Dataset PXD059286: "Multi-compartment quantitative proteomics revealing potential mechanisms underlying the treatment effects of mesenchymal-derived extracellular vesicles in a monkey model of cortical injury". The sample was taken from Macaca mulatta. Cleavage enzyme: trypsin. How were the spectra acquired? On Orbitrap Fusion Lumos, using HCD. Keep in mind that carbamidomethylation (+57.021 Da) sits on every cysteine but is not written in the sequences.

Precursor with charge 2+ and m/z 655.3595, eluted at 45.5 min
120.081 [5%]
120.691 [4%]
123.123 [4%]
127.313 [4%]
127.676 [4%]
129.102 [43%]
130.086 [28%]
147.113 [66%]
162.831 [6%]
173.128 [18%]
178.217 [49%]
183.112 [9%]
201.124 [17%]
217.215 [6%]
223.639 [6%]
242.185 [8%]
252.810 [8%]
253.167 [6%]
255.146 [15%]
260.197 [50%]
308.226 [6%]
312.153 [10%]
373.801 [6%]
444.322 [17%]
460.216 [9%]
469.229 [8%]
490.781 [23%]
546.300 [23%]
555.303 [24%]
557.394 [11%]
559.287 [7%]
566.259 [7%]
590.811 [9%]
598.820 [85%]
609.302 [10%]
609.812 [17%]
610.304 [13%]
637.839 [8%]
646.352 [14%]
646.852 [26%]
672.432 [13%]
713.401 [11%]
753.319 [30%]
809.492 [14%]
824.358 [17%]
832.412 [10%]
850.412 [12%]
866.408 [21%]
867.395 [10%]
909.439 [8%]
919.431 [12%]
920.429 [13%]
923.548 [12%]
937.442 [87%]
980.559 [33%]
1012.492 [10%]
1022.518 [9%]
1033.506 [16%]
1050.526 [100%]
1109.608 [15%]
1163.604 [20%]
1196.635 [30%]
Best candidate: ISEGNHDIALIK - secure, 99%
Mods: none
Molecular formula: C57H96N16O19
Mass error: +0.5 ppm
Matched intensity: 75%
Bonds covered: 11 of 11
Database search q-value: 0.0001
Precursor neutral mass: 1308.704 Da
Marked peaks:
y1-H2O: 129.102
y1-NH3: 130.086
y1: 147.113
a2: 173.128
b2-H2O: 183.112
b2: 201.124
y2-H2O: 242.185
y2: 260.197
b3-H2O: 312.153
y4: 444.322
b9-H2O^2: 460.216
b9^2: 469.229
y9^2: 490.781
y10-H2O^2: 546.300
y10^2: 555.303
y11^2: 598.820
precursor-H2O^2: 646.352
precursor-NH3^2: 646.852
y6: 672.432
b7: 753.319
y7: 809.492
b8: 866.408
b9-H2O: 919.431
b9-NH3: 920.429
y8: 923.548
b9: 937.442
y9: 980.559
b10-NH3: 1033.506
b10: 1050.526
y10: 1109.608
b11: 1163.604
y11: 1196.635